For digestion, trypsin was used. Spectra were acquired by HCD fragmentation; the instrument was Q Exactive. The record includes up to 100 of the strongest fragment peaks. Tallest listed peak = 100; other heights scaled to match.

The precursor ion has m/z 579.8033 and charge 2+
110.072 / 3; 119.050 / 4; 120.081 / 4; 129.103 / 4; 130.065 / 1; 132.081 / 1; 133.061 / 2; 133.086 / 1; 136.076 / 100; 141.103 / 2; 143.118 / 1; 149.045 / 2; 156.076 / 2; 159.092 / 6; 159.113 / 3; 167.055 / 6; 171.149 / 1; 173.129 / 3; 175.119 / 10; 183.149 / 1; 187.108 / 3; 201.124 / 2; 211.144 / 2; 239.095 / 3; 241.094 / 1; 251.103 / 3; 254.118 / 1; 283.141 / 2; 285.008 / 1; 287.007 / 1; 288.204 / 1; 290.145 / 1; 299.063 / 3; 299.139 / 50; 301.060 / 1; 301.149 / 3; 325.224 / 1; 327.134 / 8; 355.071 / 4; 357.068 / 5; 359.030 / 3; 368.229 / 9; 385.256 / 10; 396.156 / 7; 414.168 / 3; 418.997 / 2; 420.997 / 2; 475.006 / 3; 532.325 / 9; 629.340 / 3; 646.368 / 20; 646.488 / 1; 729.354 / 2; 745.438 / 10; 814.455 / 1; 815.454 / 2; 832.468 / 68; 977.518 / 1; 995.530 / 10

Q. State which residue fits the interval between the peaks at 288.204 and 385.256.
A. The difference is 97.052, which corresponds to proline (P), residue mass 97.053.

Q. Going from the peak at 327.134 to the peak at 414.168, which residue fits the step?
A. The distance between the peaks is 87.034, which fits the residue mass of serine (S), 87.032.

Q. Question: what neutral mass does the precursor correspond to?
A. The calculation (m/z − 1.00728) × 2 returns 1157.592 Da.

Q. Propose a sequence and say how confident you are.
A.
1. YYSVNFPLR | 0.99

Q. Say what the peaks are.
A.
* 120.081 = Imm-F
* 136.076 = Imm-Y
* 159.113 = int. SV-CO
* 175.119 = y1+
* 183.149 = int. PL-CO
* 187.108 = int. SV
* 211.144 = int. PL
* 251.103 = int. YS
* 283.141 = int. SVN-H2O
* 288.204 = y2+
* 299.139 = a2+
* 301.149 = int. SVN
* 327.134 = b2+
* 368.229 = y3-NH3+
* 385.256 = y3+
* 396.156 = b3-H2O+
* 414.168 = b3+
* 532.325 = y4+
* 629.340 = y5-NH3+
* 646.368 = y5+
* 745.438 = y6+
* 814.455 = y7-H2O+
* 832.468 = y7+
* 977.518 = y8-H2O+
* 995.530 = y8+

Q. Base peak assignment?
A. Identity of m/z 136.076: Imm-Y - the immonium ion of tyrosine.

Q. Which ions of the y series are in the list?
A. y1, y2, y3, y4, y5, y6, y7 and y8.

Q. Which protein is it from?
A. histone deacetylase (BJF96_g757, A0A2J8FKM0), residues 374 to 382.